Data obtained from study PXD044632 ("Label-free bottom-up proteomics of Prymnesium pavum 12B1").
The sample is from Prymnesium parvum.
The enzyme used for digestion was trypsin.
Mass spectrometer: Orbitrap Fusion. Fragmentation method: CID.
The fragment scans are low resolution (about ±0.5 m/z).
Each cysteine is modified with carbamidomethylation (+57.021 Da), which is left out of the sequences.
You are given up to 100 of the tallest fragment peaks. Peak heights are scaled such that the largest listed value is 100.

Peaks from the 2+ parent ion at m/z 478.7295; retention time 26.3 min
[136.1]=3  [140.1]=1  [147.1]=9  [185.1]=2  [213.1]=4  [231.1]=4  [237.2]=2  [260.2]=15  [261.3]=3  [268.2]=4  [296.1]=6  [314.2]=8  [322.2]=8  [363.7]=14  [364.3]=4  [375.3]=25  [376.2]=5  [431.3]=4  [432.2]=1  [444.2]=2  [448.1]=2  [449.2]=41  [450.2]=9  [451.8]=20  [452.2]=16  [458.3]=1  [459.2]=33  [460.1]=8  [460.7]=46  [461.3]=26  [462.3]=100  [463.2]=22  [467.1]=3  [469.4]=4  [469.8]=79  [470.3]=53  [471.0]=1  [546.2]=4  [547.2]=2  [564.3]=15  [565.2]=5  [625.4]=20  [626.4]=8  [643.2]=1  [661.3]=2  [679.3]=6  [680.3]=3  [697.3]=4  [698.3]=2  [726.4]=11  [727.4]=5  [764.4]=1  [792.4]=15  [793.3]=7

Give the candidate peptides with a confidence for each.
ETTYSDIK
Confidence in the match: almost certain
Runners-up: none

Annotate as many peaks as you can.
| m/z | ion |
|---|---|
| 136.1 | imm Y |
| 147.1 | y1 |
| 213.1 | b2-H2O |
| 231.1 | b2 |
| 260.2 | y2 |
| 314.2 | b3-H2O |
| 363.7 | y6^2 |
| 375.3 | y3 |
| 376.2 | y3 isotope |
| 462.3 | y4 |
| 463.2 | y4 isotope |
| 469.8 | precursor-H2O^2 |
| 564.3 | b5-H2O |
| 565.2 | b5-H2O isotope |
| 625.4 | y5 |
| 626.4 | y5 isotope |
| 679.3 | b6-H2O |
| 680.3 | b6-H2O isotope |
| 697.3 | b6 |
| 698.3 | b6 isotope |
| 726.4 | y6 |
| 727.4 | y6 isotope |
| 792.4 | b7-H2O |
| 793.3 | b7-H2O isotope |

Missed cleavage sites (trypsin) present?
There are none.

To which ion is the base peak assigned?
The peak at m/z 462.3 comes from y4, that is, the last 4 residues (SDIK), charge 1+.